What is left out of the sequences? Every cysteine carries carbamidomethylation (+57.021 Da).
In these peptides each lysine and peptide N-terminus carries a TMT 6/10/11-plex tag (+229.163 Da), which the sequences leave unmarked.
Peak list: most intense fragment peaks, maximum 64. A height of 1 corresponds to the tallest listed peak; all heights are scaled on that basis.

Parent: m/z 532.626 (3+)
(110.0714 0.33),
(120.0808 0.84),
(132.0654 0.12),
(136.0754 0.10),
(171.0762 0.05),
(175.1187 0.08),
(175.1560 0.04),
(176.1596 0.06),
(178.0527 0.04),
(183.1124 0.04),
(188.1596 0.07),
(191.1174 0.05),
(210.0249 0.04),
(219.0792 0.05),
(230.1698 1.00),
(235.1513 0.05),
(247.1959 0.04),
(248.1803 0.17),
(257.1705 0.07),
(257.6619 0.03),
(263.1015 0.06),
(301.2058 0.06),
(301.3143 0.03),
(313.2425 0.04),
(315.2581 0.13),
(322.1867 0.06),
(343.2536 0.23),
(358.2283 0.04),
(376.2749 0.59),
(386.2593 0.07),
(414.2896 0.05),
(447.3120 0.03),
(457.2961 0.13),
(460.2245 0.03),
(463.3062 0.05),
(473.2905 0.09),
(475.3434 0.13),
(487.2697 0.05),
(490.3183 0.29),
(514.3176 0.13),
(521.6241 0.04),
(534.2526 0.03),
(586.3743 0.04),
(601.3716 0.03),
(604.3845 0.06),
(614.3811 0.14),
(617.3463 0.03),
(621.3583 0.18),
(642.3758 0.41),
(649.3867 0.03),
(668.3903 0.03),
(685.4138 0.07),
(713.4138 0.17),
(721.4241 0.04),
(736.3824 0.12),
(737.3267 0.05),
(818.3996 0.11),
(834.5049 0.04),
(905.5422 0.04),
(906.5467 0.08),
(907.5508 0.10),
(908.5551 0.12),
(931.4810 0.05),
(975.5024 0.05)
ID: INGQAFDMNK [very strong, 99%]
Intensity explained: 61%
Backbone bonds with an ion: 9 of 9
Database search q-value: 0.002
Order not shown by the fragments: none
Fragment assignments: 376.27 y(1); 490.32 y(2); 621.36 y(3); 736.38 y(4); 343.25 b(1); 457.30 b(2); 514.32 b(3); 642.38 b(4); 713.41 b(5); 975.50 b(7); 473.29 y(2)-NH3; 315.26 a(1); 614.38 a(4); 685.41 a(5); 263.10 int FD; 120.08 imm(F); 230.17 whole tag

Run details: Protease: trypsin.